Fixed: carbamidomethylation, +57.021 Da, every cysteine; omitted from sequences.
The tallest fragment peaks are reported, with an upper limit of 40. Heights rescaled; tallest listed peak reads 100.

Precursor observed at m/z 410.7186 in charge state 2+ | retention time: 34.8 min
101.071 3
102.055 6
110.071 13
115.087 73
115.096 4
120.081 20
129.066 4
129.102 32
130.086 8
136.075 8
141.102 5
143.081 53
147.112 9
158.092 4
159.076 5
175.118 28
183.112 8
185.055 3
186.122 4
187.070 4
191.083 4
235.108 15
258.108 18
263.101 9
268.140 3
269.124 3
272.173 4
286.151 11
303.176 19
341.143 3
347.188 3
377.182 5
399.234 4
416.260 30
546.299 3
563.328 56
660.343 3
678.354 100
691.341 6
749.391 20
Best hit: AADFIQR, 99%
Mods: none; Error: -1.5 ppm; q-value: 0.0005; Taxon: Mus musculus; Precursor neutral mass: 819.423 Da; Residues the ladder does not order: none
Fragment annotation: 175.118 y1 | 303.176 y2 | 416.260 y3 | 563.328 y4 | 678.354 y5 | 749.391 y6 | 143.081 b2 | 258.108 b3 | 158.092 y1-NH3 | 286.151 y2-NH3 | 399.234 y3-NH3 | 546.299 y4-NH3 | 660.343 y5-H2O | 115.087 a2 | 159.076 AD-CO internal | 187.070 AD internal | 235.108 DF-CO internal | 263.101 DF internal | 101.071 Imm-Q | 120.081 Imm-F

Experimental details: Species in the dataset: Mus musculus and Rattus norvegicus. Recorded for this sample: material: brain plasma membrane-enriched fraction; genotype: TRPC1 knockout; treatment: affinity purification with anti-TRPC1 antibodies (1A+1B); extract: solubilised in ComplexioLyte CL-91. Proteolysis: trypsin.